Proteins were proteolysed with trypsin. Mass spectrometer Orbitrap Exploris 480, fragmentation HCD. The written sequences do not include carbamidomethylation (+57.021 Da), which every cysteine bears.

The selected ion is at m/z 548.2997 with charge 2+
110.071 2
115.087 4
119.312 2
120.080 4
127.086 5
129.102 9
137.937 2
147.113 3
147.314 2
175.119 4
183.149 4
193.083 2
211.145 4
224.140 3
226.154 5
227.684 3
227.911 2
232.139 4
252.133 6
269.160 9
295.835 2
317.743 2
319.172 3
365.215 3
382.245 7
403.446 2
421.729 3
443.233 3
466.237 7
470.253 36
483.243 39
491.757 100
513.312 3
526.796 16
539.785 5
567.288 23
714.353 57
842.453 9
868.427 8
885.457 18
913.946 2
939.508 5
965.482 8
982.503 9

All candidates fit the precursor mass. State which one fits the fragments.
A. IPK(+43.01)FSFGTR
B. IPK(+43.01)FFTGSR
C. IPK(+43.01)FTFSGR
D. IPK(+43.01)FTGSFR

IPK(+43.01)FTFSGR, option C.

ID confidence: very likely
Labelled peaks: 175.119: y1, 232.139: y2, 319.172: y3, 466.237: y4, 567.288: y5, 714.353: y6, 885.457: y7, 443.233: y7²⁺, 982.503: y8, 491.757: y8²⁺, 211.145: b2, 382.245: b3, 868.427: y7-NH3, 965.482: y8-NH3, 483.243: y8-NH3²⁺, 365.215: b3-NH3, 183.149: a2, 539.785: prec-NH3²⁺, 269.160: int(PK(+43.01)), 120.080: F immonium